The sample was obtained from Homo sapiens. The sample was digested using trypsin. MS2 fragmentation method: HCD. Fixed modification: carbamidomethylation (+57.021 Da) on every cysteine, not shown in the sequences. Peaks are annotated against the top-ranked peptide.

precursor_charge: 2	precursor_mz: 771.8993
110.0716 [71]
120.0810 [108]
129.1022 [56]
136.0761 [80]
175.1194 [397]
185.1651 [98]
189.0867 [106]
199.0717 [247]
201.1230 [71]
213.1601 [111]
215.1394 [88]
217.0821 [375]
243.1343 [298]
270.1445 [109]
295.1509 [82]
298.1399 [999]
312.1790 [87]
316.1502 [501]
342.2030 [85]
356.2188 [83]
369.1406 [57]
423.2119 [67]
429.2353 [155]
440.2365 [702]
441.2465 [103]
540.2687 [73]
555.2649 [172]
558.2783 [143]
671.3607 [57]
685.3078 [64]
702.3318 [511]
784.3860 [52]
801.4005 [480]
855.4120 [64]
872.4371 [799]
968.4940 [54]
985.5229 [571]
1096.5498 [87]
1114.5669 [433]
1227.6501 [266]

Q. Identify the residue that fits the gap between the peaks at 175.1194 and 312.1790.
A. That is a gap of 137.0596, so it matches histidine (H) (residue mass 137.0589).

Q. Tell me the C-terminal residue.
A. It is arginine (R).

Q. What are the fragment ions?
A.
b3-H2O: 298.14
y7: 872.44
y3: 440.24
y8: 985.52
y5: 702.33
b3: 316.15
y6: 801.40
y9: 1114.57
y1: 175.12
b2: 217.08
internal-LE: 243.13
y10: 1227.65
b2-H2O: 199.07
y4: 555.26
b4: 429.24
b5: 558.28
internal-VL: 213.16
immonium F: 120.08
a2: 189.09
internal-VL-CO: 185.17
internal-LE-CO: 215.14
y2: 312.18
y9-H2O: 1096.55
internal-VLE: 342.20
internal-LEL: 356.22
y2-NH3: 295.15
b5-H2O: 540.27
immonium H: 110.07
internal-TV: 201.12
y3-NH3: 423.21
y7-NH3: 855.41
y5-NH3: 685.31
b6: 671.36
y8-NH3: 968.49

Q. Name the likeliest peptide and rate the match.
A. DTVLELAVFDQHR (0.99)

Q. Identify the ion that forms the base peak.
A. m/z 298.1399 is assigned as b3-H2O, that is, the first 3 residues (DTV), charge 1+ after loss of water.